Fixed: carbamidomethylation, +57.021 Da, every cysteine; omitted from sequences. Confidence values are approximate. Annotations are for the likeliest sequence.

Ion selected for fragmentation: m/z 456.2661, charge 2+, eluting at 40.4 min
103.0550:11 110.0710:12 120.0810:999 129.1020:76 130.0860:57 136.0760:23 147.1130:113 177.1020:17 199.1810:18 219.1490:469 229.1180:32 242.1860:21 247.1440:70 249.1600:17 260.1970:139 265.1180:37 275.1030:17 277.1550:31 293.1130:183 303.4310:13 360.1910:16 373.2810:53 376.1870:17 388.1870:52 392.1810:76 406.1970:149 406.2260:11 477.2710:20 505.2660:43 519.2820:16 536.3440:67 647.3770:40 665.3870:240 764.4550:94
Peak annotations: F immonium at 120.0810, y1-H2O at 129.1020, y1-NH3 at 130.0860, Y immonium at 136.0760, y1 at 147.1130, a2 at 219.1490, int VE at 229.1180, y2-H2O at 242.1860, b2 at 247.1440, int YL-CO at 249.1600, y2 at 260.1970, int EY-CO at 265.1180, int EY-H2O at 275.1030, int YL at 277.1550, int EY at 293.1130, y3 at 373.2810, b3 at 376.1870, int EYL-H2O at 388.1870, int VEY at 392.1810, int EYL at 406.1970, int VEYL at 505.2660, int EYLI at 519.2820, y4 at 536.3440, y5-H2O at 647.3770, y5 at 665.3870, y6 at 764.4550
ID: FVEYLIK
Probability correct: 99%
PTMs: none; Theoretical neutral mass: 910.5164 Da; Precursor mass error: +1.4 ppm; Explained intensity: 96%; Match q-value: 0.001; Species: Homo sapiens; Observed mass: 910.518 Da

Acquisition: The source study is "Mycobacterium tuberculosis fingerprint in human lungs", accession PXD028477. Organisms in this study: Homo sapiens and Mycobacterium tuberculosis H37Rv. EBC lyophilised; 35 µg protein in 5% SDS, TCEP/chloroacetamide, S-Trap trypsin digestion; nanoLC C18 50 cm, 60 min gradient, Q Exactive HF-X DDA top12 HCD; Mascot search against human and M. tuberculosis H37Rv. The sample: material: exhaled breath condensate; extract: total protein, trypsin digest. Digest: trypsin. Run on Q Exactive HF-X.